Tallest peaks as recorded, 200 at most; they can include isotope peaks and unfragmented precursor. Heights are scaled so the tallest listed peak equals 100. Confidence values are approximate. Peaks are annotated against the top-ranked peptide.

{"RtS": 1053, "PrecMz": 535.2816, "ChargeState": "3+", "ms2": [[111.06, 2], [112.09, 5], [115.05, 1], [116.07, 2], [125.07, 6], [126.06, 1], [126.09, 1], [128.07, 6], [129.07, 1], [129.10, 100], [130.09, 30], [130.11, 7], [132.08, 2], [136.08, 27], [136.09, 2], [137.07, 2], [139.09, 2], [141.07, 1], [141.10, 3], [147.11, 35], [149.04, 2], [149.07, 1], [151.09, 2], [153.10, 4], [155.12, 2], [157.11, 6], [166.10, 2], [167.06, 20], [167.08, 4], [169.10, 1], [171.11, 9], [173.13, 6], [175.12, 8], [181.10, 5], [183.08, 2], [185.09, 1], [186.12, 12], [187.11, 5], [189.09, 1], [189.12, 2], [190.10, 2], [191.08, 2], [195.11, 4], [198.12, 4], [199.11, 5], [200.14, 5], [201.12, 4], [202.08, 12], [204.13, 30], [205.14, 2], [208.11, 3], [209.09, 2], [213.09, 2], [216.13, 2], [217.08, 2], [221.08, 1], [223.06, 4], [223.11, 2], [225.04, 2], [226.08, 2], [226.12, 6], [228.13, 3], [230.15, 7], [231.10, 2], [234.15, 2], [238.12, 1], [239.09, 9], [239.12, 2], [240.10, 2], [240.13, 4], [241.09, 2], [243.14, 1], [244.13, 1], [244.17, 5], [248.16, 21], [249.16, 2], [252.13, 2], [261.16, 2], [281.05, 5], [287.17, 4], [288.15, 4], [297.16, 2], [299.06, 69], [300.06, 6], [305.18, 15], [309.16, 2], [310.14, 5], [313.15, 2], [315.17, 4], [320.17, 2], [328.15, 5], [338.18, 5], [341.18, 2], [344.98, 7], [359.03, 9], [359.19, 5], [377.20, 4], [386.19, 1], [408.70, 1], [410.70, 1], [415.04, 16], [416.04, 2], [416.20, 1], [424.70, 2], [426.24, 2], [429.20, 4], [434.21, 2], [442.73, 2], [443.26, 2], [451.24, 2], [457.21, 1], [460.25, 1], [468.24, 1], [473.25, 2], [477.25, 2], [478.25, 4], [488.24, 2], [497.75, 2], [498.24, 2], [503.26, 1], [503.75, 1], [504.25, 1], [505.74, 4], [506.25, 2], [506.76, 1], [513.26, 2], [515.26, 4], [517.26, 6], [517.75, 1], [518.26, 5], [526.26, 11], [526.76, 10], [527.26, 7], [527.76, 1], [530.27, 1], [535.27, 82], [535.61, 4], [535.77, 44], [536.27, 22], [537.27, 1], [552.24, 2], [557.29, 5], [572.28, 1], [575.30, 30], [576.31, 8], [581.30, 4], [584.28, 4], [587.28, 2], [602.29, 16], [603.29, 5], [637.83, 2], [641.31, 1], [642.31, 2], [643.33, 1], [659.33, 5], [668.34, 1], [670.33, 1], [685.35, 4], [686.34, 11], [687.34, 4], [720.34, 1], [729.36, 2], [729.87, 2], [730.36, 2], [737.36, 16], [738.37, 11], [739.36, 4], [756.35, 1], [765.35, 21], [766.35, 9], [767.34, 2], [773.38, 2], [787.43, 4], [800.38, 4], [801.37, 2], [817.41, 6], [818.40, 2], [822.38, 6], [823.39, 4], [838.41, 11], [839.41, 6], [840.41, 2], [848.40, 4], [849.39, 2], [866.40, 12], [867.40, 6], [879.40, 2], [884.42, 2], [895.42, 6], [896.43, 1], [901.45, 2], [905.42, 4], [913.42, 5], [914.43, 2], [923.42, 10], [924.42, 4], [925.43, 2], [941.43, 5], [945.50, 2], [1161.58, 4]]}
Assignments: y1 +K = 147.11, y2 +T = 248.16, y3 +E = 377.20, y4 +T = 478.25, y5 +P = 575.30, y5++ = 288.15, y7 +NQ = 817.41, y8 +K = 945.50, y8++ = 473.25, y10 +SE = 1161.58, y10++ = 581.30, y11++ +L = 637.83, b2 +KS = 216.13, b4 +NL = 443.26, b6 +SE = 659.33, b7 +K = 787.43, b8++ +N = 451.24, b9++ +Q = 515.26, b13++ = 729.36, y1-H2O = 129.10, y1-NH3 = 130.09, y2-H2O = 230.15, y2-NH3++ = 116.07, y3-H2O = 359.19, y5-H2O = 557.29, y6-H2O = 685.35, y6-NH3 = 686.34, y7-NH3 = 800.38, y10-H2O++ = 572.28, b2-H2O = 198.12, b2-NH3 = 199.11, b3-NH3 = 313.15, b4-NH3 = 426.24, b5-NH3 = 513.26, b6-H2O = 641.31, b6-NH3 = 642.31, b8-NH3++ = 442.73, b9-NH3++ = 506.76, b12-NH3++ = 670.33, int(SNL-H2O) = 297.16, int(PTE-H2O) = 310.14, int(SNL) = 315.17, int(PTE) = 328.15, int(PTET) = 429.20, y1-H2O M+1 = 130.11, y2 M+1 = 249.16, y5 M+1 = 576.31, y6-NH3 M+1 = 687.34, b13++ M+1 = 729.87
ID: KSNLSEKNQPTETK, very strong
Mods: none; Molecular formula: C66H114N20O26; Share of listed intensity explained: 30%; Backbone bonds with an ion: 11 of 13; Taxon: Saccharomyces cerevisiae; Observed mass: 1602.823 Da; Residues the ladder does not order: K1-S2, S5-E6

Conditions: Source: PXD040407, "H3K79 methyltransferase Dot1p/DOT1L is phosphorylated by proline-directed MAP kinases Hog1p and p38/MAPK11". The origin of the sample is Saccharomyces cerevisiae. Conditions of this sample: material: purified Dot1p protein (gel band). Digested with trypsin. Spectrometer: Q Exactive HF.